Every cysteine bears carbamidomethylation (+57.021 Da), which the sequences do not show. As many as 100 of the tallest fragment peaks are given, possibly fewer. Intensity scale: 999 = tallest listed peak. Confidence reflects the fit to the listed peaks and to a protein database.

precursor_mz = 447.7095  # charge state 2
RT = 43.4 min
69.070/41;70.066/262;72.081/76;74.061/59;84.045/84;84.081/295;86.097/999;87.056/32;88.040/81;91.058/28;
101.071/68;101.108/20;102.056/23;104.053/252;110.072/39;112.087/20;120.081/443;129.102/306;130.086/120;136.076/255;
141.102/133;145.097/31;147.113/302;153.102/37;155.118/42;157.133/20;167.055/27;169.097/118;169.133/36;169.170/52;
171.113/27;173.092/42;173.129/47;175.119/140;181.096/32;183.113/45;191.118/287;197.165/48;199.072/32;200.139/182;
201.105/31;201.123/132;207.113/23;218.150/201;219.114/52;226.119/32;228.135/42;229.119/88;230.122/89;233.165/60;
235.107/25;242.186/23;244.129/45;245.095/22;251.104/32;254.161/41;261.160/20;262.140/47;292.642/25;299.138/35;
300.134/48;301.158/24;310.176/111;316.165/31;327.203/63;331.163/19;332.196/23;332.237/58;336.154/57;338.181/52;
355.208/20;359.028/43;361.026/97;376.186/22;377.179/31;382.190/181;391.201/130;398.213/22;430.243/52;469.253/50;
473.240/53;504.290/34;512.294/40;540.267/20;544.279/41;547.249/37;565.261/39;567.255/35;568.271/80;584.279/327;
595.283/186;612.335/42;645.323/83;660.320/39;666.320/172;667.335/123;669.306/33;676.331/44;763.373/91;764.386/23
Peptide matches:
1) MPAFASDR | probable
PTMs: none
Elemental formula: C38H59N11O12S
Precursor error: -2.3 ppm
Matched intensity: 22%
Bonds covered: 5 of 7
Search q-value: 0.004
Protein: Uncharacterized protein (PBR_1811, D8DUR0)
Residues: 36-43
Organism: Segatella baroniae
Measured neutral mass: 893.404 Da
Residues the ladder does not order: F4-A5, S6-D7
Marked peaks: 70.066 Imm-P | 88.040 Imm-D | 104.053 Imm-M | 112.087 Imm-R-NH3 | 120.081 Imm-F | 175.119 y1 | 201.105 a2 | 300.134 b3 | 316.165 int. PAF | 377.179 y3 | 382.190 y7++ | 595.283 y5 | 666.320 y6 | 763.373 y7
Likely co-fragmented peptide: RPTNDITAYYK/3 at m/z 447.90, with 147.113 y1 | 254.161 b2 | 310.176 y2 | 355.208 b3 | 469.253 b4 | 473.240 y3 | 544.279 y4 | 584.279 b5 | 645.323 y5

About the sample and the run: The sample is from Segatella baroniae B14. Conditions of this sample: strain: B14; material: cells; medium: M2-B. Digestion: trypsin. Instrument: Q Exactive HF, HCD.